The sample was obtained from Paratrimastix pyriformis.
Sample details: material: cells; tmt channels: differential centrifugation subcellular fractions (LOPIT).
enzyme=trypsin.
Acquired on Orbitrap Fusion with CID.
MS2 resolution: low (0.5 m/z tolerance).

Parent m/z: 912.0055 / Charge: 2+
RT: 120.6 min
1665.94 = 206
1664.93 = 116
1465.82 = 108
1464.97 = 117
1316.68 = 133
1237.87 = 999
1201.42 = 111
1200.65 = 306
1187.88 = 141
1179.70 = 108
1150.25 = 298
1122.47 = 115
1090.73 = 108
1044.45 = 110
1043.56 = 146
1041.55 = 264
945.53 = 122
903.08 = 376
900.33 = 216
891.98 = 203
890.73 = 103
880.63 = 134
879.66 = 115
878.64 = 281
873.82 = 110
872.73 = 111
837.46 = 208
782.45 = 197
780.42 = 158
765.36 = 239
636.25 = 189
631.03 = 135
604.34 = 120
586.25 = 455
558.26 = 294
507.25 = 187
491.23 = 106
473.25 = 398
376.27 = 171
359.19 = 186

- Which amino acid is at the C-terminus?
  It is lysine (K).

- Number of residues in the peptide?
  Length: 11 residues.

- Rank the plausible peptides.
  [+229.1629]-ENLPVYIEEMK[+229.1629]
Posterior probability: 99%

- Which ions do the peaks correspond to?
  359.19 b1, 376.27 y1, 473.25 b2, 507.25 y2, 558.26 a3, 586.25 b3, 636.25 y3, 765.36 y4, 782.45 b5, 878.64 y5, 879.66 y5 iso1, 903.08 p-18^2, 945.53 b6, 1041.55 y6, 1237.87 y8, 1316.68 b9, 1464.97 y10, 1465.82 y10 iso1

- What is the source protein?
  Uncharacterized protein (PAPYR_3951, A0ABQ8UM56), residues 7 to 17.

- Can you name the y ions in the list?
  y1, y2, y3, y4, y5, y6, y8 and y10.